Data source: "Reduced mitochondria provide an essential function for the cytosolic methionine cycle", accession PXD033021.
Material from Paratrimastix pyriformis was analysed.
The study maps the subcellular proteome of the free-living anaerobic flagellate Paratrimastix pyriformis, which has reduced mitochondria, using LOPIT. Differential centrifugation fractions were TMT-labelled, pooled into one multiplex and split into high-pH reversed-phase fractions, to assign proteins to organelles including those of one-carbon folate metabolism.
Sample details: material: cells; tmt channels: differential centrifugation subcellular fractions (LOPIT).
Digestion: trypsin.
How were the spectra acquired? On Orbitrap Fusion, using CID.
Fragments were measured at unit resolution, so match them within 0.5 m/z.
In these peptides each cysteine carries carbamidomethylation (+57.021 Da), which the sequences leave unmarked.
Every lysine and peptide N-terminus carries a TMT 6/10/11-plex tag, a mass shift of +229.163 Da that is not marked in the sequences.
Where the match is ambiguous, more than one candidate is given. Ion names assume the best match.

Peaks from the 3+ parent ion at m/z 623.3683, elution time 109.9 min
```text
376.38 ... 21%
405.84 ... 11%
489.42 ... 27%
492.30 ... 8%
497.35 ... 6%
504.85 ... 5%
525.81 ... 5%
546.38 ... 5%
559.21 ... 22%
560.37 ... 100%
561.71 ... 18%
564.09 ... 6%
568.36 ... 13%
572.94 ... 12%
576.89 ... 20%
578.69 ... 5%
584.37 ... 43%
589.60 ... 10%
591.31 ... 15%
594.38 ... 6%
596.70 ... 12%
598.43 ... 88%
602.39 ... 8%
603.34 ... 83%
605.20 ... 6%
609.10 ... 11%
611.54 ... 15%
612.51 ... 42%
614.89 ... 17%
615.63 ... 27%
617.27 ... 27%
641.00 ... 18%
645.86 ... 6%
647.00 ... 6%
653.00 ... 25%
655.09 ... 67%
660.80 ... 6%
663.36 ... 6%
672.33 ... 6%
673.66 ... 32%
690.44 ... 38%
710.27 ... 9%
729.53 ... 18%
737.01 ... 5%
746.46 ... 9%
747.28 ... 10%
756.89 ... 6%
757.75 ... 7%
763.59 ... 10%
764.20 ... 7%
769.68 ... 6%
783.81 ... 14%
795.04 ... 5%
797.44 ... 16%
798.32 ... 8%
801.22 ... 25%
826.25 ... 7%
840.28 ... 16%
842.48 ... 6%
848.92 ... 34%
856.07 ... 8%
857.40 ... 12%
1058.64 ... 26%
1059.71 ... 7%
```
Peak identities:
376.38	y1 +K
489.42	y2 +L
560.37	y3 +A
673.66	y4 +I
405.84	y5^2+ +H
559.21	b3 +VDD
672.33	b4 +I
729.53	b5 +G
842.48	b6 +L
1058.64	b8 +TD
598.43	b9^2+ +H
655.09	b10^2+ +I
690.44	b11^2+ +A
747.28	b12^2+ +L
589.60	b9-H2O^2+
1059.71	b8 iso1
Leading candidate: VDDIGLTDHIALK
Confidence: 99%
Bonds covered: 9 of 12
Measured neutral mass: 1867.083 Da
Residues whose order the peaks leave open: V1-D3, T7-D8